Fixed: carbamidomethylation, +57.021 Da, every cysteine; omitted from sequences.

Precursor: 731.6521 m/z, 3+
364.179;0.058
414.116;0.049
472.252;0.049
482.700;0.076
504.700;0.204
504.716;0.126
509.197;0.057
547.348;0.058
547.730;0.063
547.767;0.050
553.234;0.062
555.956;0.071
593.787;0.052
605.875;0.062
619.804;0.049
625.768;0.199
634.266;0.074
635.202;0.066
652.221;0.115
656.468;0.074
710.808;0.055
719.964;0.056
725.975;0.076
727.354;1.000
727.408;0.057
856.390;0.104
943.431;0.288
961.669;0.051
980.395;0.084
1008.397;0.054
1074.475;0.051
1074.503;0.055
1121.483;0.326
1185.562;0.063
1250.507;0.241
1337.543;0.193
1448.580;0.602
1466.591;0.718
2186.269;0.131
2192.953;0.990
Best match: Y(+79.97)RHDENILESEPIVY(+79.97)R [fairly high]
PTMs: phosphorylation on Y1 and phosphorylation on Y15; Chemical formula: C90H139N25O35P2; Precursor error: +0.2 ppm; Matched intensity: 80%; Bond coverage: 6 of 15; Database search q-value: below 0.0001; Protein match: Enhancer of mRNA-decapping protein 3 (EDC3, Q96F86); Organism: Homo sapiens
Assigned peaks:
364.179;0.058 [y5++]
414.116;0.049 [?]
472.252;0.049 [?]
482.700;0.076 [?]
504.700;0.204 [b7++]
504.716;0.126 [?]
509.197;0.057 [a3]
547.348;0.058 [?]
547.730;0.063 [?]
547.767;0.050 [?]
553.234;0.062 [?]
555.956;0.071 [?]
593.787;0.052 [?]
605.875;0.062 [?]
619.804;0.049 [?]
625.768;0.199 [b9++]
634.266;0.074 [?]
635.202;0.066 [b4-NH3]
652.221;0.115 [b4]
656.468;0.074 [?]
710.808;0.055 [?]
719.964;0.056 [?]
725.975;0.076 [precursor-NH3+++]
727.354;1.000 [y5]
727.408;0.057 [?]
856.390;0.104 [y6]
943.431;0.288 [y7]
961.669;0.051 [?]
980.395;0.084 [a7]
1008.397;0.054 [b7]
1074.475;0.051 [?]
1074.503;0.055 [?]
1121.483;0.326 [b8]
1185.562;0.063 [y9]
1250.507;0.241 [b9]
1337.543;0.193 [b10]
1448.580;0.602 [b11-H2O]
1466.591;0.718 [b11]
2186.269;0.131 [?]
2192.953;0.990 [precursor]

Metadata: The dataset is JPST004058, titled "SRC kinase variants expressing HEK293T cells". Species: Homo sapiens. Conditions of this sample: strain: HEK293T; material: cell lysate; extract: TiO2 phosphopeptide enrichment. Digestion protease: trypsin.